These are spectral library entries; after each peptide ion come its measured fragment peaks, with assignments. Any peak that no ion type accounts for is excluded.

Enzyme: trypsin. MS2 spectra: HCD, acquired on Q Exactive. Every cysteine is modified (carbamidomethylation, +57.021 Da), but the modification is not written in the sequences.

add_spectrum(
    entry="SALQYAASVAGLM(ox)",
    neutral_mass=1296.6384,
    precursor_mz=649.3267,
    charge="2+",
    masses=np.array([212.104, 215.140, 228.135, 230.115, 240.135, 242.150, 254.150, 258.147, 272.160, 279.138, 306.146, 336.159, 343.199, 363.164, 382.209, 400.218, 405.215, 407.195, 506.268, 634.316, 792.377]),
    heights=np.array([14, 31, 12, 8, 8, 100, 10, 10, 49, 85, 10, 45, 9, 8, 9, 15, 11, 48, 8, 8, 9]),
    assignment=["internal-AAS-H2O", "y2-CH4SO", "internal-VAG", "internal-AAS", "internal-ASV-H2O", "internal-AGL", "b3-H2O", "internal-ASV", "b3", "y2", "internal-YAA", "y3", "y4-CH4SO", "internal-QYA", "b4-H2O", "b4", "internal-LQY", "y4", "y5", "b6", "b8"]
)
ID confidence: 99%

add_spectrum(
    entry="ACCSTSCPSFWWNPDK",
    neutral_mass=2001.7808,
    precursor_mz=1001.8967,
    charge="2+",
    masses=np.array([185.092, 212.104, 213.087, 232.076, 248.070, 262.140, 359.193, 373.167, 392.105, 456.209, 473.236, 659.310, 818.367, 845.396, 1176.548]),
    heights=np.array([9, 13, 8, 43, 9, 14, 100, 8, 14, 14, 40, 16, 9, 12, 40]),
    assignment=["internal-PS", "internal-NP", "internal-PD", "b2", "internal-CS", "y2", "y3", "internal-WW", "b3", "y4-NH3", "y4", "y5", "internal-PSFWWN", "y6", "y9"]
)
ID confidence: 99%